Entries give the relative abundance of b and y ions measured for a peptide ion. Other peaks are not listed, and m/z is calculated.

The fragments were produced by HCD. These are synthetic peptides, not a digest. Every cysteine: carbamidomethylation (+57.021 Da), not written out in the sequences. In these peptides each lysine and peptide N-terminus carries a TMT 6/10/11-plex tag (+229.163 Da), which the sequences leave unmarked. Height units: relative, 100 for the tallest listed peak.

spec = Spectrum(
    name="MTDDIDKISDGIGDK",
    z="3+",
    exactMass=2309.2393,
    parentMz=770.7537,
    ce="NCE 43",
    mz=[361.211, 376.276, 462.258, 491.303, 548.324, 577.285, 639.344, 661.408, 692.312, 695.919, 718.430, 796.916, 805.396, 833.457, 920.423, 1033.573],
    abundance=[35, 100, 9, 7, 28, 32, 7, 3, 49, 7, 33, 5, 5, 4, 27, 4],
    label=["b1", "y1", "b2", "y2", "y3", "b3", "b7^2+", "y4", "b4", "y9^2+", "y5", "b10^2+", "b5", "y6", "b6", "y8"]
)

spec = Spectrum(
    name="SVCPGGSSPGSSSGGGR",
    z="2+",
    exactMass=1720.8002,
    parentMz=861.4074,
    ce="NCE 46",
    mz=[175.119, 232.140, 289.162, 317.202, 346.183, 416.271, 433.215, 520.247, 576.301, 607.279, 664.301, 730.376, 761.354, 787.397, 848.386, 874.429, 935.418, 961.461, 992.439, 1049.461, 1146.513, 1306.544, 1405.612],
    abundance=[20, 3, 4, 100, 9, 35, 10, 7, 35, 3, 3, 6, 23, 9, 7, 6, 4, 5, 4, 6, 19, 5, 2],
    label=["y1", "y2", "y3", "b1", "y4", "b2", "y5", "y6", "b3", "y7", "y8", "b5", "y9", "b6", "y10", "b7", "y11", "b8", "y12", "y13", "y14", "y15", "y16"]
)

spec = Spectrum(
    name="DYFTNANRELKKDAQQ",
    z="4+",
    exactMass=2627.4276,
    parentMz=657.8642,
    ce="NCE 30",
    mz=[147.076, 275.135, 345.197, 346.172, 508.260, 525.319, 563.333, 587.012, 588.361, 604.333, 606.304, 625.027, 644.903, 655.329, 670.825, 707.732, 723.419, 761.762, 762.087, 785.441, 818.457, 828.127, 870.419, 987.560],
    abundance=[60, 12, 79, 13, 48, 8, 17, 13, 33, 19, 31, 8, 54, 38, 29, 12, 4, 35, 100, 10, 37, 33, 15, 10],
    label=["y1", "y2", "b1", "y3", "b2", "y9^3+", "y10^3+", "y11^3+", "y6^2+", "b11^3+", "b8^2+", "y12^3+", "y7^2+", "b3", "b9^2+", "y14^3+", "b12^3+", "b13^3+", "y15^3+", "b14^3+", "y5", "b15^3+", "b5", "y13^2+"]
)

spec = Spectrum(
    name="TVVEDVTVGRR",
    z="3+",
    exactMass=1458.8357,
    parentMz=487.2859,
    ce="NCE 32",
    mz=[175.119, 244.159, 294.682, 331.218, 344.217, 388.242, 401.730, 430.286, 466.251, 515.786, 529.355, 565.319, 588.358, 643.369, 658.397, 687.426, 773.424, 802.453, 872.493, 931.496, 973.540, 1030.564, 1129.630],
    abundance=[27, 5, 10, 10, 82, 10, 11, 28, 1, 3, 30, 4, 15, 10, 20, 3, 100, 3, 8, 2, 4, 1, 1],
    label=["y1", "y4^2+", "y5^2+", "b1", "y6^2+", "y3", "y7^2+", "b2", "y8^2+", "y9^2+", "b3", "y10^2+", "y5", "b10^2+", "b4", "y6", "b5", "y7", "b6", "y8", "b7", "y9", "y10"]
)

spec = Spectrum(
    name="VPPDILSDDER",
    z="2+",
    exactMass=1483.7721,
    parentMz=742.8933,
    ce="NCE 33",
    mz=[175.119, 304.162, 329.239, 419.188, 426.291, 530.251, 578.778, 621.247, 638.371, 734.332, 751.455, 847.416, 864.539, 962.443, 1059.495, 1066.598, 1156.548, 1181.625, 1310.668],
    abundance=[12, 62, 100, 14, 3, 7, 43, 3, 13, 3, 4, 17, 3, 7, 7, 3, 64, 10, 1],
    label=["y1", "y2", "b1", "y3", "b2", "y9^2+", "y10^2+", "y5", "b4", "y6", "b5", "y7", "b6", "y8", "y9", "b8", "y10", "b9", "b10"]
)

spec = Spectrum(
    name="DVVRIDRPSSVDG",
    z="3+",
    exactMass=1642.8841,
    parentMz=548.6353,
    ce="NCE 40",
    mz=[191.066, 345.197, 350.221, 444.266, 464.277, 542.327, 543.334, 551.286, 561.251, 634.370, 650.354, 717.353, 832.380, 945.464],
    abundance=[59, 81, 59, 57, 100, 17, 32, 8, 15, 9, 66, 36, 8, 26],
    label=["y2", "b1", "b4^2+", "b2", "b6^2+", "b7^2+", "b3", "y10^2+", "y6", "b9^2+", "y12^2+", "y7", "y8", "y9"]
)

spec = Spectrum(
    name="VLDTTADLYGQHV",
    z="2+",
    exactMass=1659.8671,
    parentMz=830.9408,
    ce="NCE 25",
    mz=[255.145, 329.239, 383.204, 440.225, 442.323, 557.350, 603.289, 658.397, 716.373, 759.445, 772.401, 945.509, 1058.593, 1104.532, 1219.559, 1221.656, 1278.678, 1332.643, 1406.736],
    abundance=[100, 23, 7, 27, 9, 35, 13, 5, 33, 9, 98, 60, 34, 14, 5, 26, 13, 10, 55],
    label=["y2", "b1", "y3", "y4", "b2", "b3", "y5", "b4", "y6", "b5", "b12^2+", "b7", "b8", "y10", "y11", "b9", "b10", "y12", "b11"]
)

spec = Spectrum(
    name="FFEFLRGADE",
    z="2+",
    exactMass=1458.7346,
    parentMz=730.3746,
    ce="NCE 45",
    mz=[148.060, 263.087, 377.239, 391.146, 524.307, 535.305, 547.247, 563.816, 599.335, 653.350, 656.848, 660.331, 800.418, 807.400, 913.502, 936.442, 1083.510],
    abundance=[11, 20, 50, 2, 33, 5, 8, 1, 1, 100, 5, 11, 45, 11, 8, 6, 9],
    label=["y1", "y2", "b1", "y4", "b2", "b6^2+", "y5", "b7^2+", "b8^2+", "b3", "b9^2+", "y6", "b4", "y7", "b5", "y8", "y9"]
)

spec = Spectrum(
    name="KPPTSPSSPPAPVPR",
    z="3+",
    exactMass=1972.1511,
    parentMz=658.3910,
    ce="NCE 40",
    mz=[175.119, 234.650, 272.172, 294.218, 318.695, 342.744, 367.221, 371.240, 391.270, 441.794, 468.293, 485.310, 533.837, 539.330, 577.353, 587.428, 620.869, 636.383, 645.346, 669.395, 684.481, 693.872, 717.922, 733.436, 753.440, 820.468, 882.581, 907.500, 969.613, 1004.552, 1091.584, 1153.698, 1192.632, 1240.730, 1289.685, 1386.738],
    abundance=[17, 4, 28, 32, 10, 18, 27, 2, 1, 36, 43, 45, 2, 14, 34, 100, 52, 75, 3, 4, 4, 30, 3, 79, 12, 21, 5, 25, 9, 55, 22, 3, 13, 6, 17, 47],
    label=["y1", "y4^2+", "y2", "b1^2+", "y6^2+", "b2^2+", "y7^2+", "y3", "b3^2+", "b4^2+", "y4", "b5^2+", "b6^2+", "y5", "b7^2+", "b1", "b8^2+", "y6", "y13^2+", "b9^2+", "b2", "y14^2+", "b10^2+", "y7", "b11^2+", "y8", "b4", "y9", "b5", "y10", "y11", "b7", "y12", "b8", "y13", "y14"]
)

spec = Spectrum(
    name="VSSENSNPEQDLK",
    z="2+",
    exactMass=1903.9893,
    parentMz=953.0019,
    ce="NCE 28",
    mz=[329.239, 376.276, 416.271, 489.360, 503.303, 604.387, 632.345, 732.445, 746.388, 833.420, 861.488, 947.463, 958.541, 1072.584, 1159.616, 1173.558, 1273.659, 1301.617, 1402.701, 1416.644, 1489.733, 1529.728, 1576.765],
    abundance=[36, 32, 14, 100, 8, 17, 21, 20, 14, 12, 3, 58, 59, 11, 9, 12, 14, 8, 5, 52, 6, 8, 14],
    label=["b1", "y1", "b2", "y2", "b3", "y3", "b4", "y4", "b5", "b6", "y5", "b7", "y6", "y7", "y8", "b9", "y9", "b10", "y10", "b11", "y11", "b12", "y12"]
)

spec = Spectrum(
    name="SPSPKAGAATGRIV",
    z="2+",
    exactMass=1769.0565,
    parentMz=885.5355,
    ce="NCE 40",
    mz=[231.170, 317.202, 444.293, 501.287, 542.332, 545.341, 577.850, 613.369, 616.378, 635.396, 663.893, 678.912, 687.415, 692.403, 727.438, 744.436, 770.454, 815.473, 955.598, 1154.693, 1225.730, 1269.784, 1356.816, 1383.800, 1453.869],
    abundance=[11, 100, 4, 26, 6, 8, 11, 16, 9, 45, 8, 10, 8, 7, 67, 19, 29, 19, 5, 6, 5, 24, 8, 7, 55],
    label=["y2", "b1", "y4", "b3", "b7^2+", "y5", "b8^2+", "b9^2+", "y6", "y11^2+", "b10^2+", "y12^2+", "y7", "b11^2+", "y13^2+", "y8", "b12^2+", "y9", "b5", "b8", "b9", "y11", "y12", "b11", "y13"]
)

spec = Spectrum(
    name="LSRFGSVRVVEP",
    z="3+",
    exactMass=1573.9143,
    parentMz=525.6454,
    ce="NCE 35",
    mz=[116.071, 293.697, 343.254, 367.232, 430.286, 439.258, 488.793, 566.843, 599.351, 616.377, 616.841, 665.911, 730.433, 785.452, 842.473, 989.541],
    abundance=[100, 49, 8, 8, 8, 11, 13, 9, 8, 6, 11, 9, 8, 4, 15, 15],
    label=["y1", "b3^2+", "b1", "b4^2+", "b2", "b6^2+", "b7^2+", "b8^2+", "y5", "b9^2+", "y11^2+", "b10^2+", "b11^2+", "y7", "y8", "y9"]
)

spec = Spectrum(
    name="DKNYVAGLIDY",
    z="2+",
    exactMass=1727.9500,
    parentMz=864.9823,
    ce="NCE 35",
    mz=[182.081, 297.108, 345.197, 539.818, 575.337, 603.848, 660.390, 716.932, 774.445, 816.498, 979.561, 1078.630, 1149.667, 1206.688, 1319.772],
    abundance=[3, 6, 6, 31, 30, 100, 46, 9, 21, 2, 4, 4, 3, 5, 3],
    label=["y1", "y2", "b1", "b5^2+", "b6^2+", "b7^2+", "b8^2+", "b9^2+", "b10^2+", "b3", "b4", "b5", "b6", "b7", "b8"]
)